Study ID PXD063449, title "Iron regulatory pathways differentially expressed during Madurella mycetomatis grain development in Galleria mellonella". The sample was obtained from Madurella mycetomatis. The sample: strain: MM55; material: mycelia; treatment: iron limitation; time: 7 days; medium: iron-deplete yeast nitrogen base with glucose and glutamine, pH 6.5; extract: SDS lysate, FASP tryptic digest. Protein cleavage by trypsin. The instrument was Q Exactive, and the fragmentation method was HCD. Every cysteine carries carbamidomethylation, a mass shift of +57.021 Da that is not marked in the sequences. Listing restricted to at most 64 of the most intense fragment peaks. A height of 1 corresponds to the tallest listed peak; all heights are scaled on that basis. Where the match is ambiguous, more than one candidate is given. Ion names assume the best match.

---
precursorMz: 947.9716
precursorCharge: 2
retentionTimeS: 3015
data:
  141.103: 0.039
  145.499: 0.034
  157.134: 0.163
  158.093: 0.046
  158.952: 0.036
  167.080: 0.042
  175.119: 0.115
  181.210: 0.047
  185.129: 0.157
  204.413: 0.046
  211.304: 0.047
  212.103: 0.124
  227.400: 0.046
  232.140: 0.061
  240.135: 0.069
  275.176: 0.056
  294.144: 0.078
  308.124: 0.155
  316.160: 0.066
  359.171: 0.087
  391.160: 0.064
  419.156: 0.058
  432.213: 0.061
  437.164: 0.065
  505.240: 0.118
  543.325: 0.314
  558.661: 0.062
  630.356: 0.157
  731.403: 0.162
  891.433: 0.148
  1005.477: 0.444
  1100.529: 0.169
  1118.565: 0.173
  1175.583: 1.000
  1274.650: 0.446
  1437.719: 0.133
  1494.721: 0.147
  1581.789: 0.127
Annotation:
175.119: y1+ +R
232.140: y2+ +G
543.325: y5+ +PLT
630.356: y6+ +S
731.403: y7+ +T
891.433: y8+ +C
1005.477: y9+ +N
1118.565: y10+ +I
1175.583: y11+ +G
1274.650: y12+ +V
1437.719: y13+ +Y
185.129: b2+ +AL
158.093: y1-NH3+
316.160: y3-NH3+
157.134: a2+
308.124: int. SGY
437.164: int. ESGY
Assignment: ALESGYVGINCTSPLTGR (confidence 0.99)
Backbone bonds with an ion: 12 of 17
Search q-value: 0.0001
Species: Madurella mycetomatis
Observed mass: 1893.929 Da